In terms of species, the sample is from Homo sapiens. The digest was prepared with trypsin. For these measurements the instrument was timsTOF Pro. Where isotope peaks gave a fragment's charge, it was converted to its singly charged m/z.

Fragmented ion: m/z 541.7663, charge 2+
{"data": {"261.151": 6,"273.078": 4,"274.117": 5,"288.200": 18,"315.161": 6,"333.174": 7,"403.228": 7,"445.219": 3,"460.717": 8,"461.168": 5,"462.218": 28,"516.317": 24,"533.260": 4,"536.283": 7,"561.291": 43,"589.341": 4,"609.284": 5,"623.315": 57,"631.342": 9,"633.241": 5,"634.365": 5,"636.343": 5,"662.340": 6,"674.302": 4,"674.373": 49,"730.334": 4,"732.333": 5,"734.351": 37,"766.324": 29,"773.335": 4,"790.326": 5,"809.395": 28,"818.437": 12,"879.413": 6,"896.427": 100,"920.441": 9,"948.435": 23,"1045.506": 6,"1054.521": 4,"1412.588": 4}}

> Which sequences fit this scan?
SVSWSQFNK
Probability: 99%

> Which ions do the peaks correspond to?
536.283 [y4], 623.315 [y5], 809.395 [y6], 896.427 [y7]